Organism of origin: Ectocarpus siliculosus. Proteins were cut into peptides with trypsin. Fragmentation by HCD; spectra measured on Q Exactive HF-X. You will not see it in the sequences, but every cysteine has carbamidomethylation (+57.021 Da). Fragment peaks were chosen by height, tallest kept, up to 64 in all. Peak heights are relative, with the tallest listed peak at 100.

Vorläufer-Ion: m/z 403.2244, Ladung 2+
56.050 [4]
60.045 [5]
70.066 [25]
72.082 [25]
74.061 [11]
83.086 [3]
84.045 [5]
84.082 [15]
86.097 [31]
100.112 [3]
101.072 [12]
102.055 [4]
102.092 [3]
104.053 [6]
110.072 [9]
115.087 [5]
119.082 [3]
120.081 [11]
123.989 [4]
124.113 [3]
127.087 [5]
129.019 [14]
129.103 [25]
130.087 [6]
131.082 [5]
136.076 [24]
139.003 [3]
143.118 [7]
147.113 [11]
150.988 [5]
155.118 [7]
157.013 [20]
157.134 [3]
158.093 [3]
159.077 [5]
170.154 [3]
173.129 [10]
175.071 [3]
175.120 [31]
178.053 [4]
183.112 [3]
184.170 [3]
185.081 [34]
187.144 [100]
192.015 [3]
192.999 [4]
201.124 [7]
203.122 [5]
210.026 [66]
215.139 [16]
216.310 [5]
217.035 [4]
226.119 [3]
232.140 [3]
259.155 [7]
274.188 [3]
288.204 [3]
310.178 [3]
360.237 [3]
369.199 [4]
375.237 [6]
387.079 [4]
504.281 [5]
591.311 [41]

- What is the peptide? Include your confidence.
  TLSETVR
Estimated probability: 99%

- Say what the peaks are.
  60.045 Imm-S | 72.082 Imm-V | 74.061 a1 | 84.045 Imm-E-H2O | 86.097 Imm-L/I | 102.055 Imm-E | 158.093 y1-NH3 | 175.120 y1 | 187.144 a2 | 215.139 b2 | 274.188 y2 | 375.237 y3 | 504.281 y4 | 591.311 y5

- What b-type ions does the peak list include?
  b2.